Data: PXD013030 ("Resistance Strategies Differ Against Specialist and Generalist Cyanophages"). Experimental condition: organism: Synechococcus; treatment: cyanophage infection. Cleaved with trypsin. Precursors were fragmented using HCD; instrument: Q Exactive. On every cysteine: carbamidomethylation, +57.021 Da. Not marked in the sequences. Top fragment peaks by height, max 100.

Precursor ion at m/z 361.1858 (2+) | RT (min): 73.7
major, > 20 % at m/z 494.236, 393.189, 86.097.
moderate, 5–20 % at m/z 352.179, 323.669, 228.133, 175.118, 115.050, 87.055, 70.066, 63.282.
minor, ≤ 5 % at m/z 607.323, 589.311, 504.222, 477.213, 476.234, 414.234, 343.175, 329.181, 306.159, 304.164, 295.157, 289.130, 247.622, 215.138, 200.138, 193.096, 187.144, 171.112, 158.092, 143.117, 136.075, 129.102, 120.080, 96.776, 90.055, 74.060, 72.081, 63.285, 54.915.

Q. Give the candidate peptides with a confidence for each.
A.
1) GGLTSMR	98%

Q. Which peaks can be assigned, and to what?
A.
- y_1 +R, 175.118
- y_2 +M, 306.159
- y_3 +S, 393.189
- y_4 +T, 494.236
- y_4 2+, 247.622
- y_5 +L, 607.323
- y_5 2+, 304.164
- b_2 +GG, 115.050
- b_3 +L, 228.133
- b_4 +T, 329.181
- y_1-NH3, 158.092
- y_2-NH3, 289.130
- y_4-NH3, 477.213
- y_5-H2O, 589.311
- y_5-H2O 2+, 295.157
- y_6-H2O 2+, 323.669
- a_2, 87.055
- a_3, 200.138
- precursor-H2O 2+, 352.179
- internal GL-CO, 143.117
- internal GL, 171.112
- internal LT-CO, 187.144
- internal LT, 215.138
- imm T, 74.060
- imm L/I, 86.097